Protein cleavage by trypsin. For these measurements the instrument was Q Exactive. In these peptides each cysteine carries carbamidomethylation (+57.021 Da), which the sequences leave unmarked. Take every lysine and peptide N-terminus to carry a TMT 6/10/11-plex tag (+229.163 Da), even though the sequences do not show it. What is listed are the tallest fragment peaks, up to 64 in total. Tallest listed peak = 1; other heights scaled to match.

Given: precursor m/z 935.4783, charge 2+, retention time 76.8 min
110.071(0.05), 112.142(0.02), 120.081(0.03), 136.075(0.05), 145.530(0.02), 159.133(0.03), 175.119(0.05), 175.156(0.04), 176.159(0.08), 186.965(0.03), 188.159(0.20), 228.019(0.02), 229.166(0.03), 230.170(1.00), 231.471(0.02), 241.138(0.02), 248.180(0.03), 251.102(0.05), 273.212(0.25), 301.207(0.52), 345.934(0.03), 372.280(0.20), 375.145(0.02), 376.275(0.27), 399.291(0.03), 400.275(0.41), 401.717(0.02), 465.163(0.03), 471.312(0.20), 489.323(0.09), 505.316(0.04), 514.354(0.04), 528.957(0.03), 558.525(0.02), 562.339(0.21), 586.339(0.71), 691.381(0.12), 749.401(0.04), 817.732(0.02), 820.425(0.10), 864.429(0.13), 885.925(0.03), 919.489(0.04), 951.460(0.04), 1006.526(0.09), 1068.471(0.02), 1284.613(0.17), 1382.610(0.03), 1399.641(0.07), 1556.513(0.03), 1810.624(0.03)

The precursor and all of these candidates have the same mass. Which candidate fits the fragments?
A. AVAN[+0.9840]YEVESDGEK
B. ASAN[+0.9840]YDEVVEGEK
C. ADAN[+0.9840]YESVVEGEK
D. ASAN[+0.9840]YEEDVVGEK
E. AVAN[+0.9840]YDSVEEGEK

Option E.

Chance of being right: 99%
Identified fragments:
- 230.170: intact tag
- 586.339: b_4
- 301.207: b_1
- 400.275: b_2
- 376.275: y_1
- 273.212: a_1
- 562.339: y_3
- 471.312: b_3
- 372.280: a_2
- 1284.613: y_9
- 864.429: b_6
- 691.381: y_4
- 820.425: y_5
- 1006.526: y_7
- 1399.641: y_10
- 136.075: imm Y
- 951.460: b_7
- 749.401: b_5
- 505.316: y_2
- 919.489: y_6
- 1382.610: y_10-NH3
- 465.163: int AN[+0.9840]YD